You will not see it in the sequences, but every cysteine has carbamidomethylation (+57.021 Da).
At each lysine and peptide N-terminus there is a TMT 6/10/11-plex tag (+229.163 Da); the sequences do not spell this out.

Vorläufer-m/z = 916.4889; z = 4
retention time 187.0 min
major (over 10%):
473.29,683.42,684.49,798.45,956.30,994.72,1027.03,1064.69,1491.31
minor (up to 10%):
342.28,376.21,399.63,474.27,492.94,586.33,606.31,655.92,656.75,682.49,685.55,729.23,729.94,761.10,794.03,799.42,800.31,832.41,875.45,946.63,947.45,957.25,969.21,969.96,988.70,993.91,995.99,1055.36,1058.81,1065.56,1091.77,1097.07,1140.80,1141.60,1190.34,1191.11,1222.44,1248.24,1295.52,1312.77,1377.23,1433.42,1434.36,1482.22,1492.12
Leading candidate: CGHLTADVQVFPRPEPFVVDEEIDPIPK (99%)
Chemical formula: C161[13C]8H262N38[15N]2O48S; Share of listed intensity explained: 44%; Backbone bonds with an ion: 8 of 27; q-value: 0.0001; Observed mass: 3661.926 Da
Annotation:
y2+ +PK	473.29
y4+ +PI	683.42
y4++	342.28
b7++	492.94
b9++ +VQ	606.31
b10++ +V	655.92
b15++	969.21
b18++ +PFV	1140.80
b19++ +V	1190.34
b26+++	1064.69
y5+ or b5+	798.45
y2+ 13C	474.27
y4+ 13C	684.49

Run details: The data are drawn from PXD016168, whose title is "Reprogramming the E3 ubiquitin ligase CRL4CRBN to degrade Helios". This one is from Homo sapiens. Sample details: run type: fraction series; strain: Jurkat; material: cells; health: T-cell acute lymphoblastic leukemia cell line; time: 4 hours; tmt channels: vehicle (DMSO) x3, ALV1 1 µM, ALV2 1 µM; fraction: 6. Proteolysis: trypsin. MS/MS on Orbitrap Fusion Lumos, fragmentation by CID. Expect fragment mass errors of up to 0.5 m/z.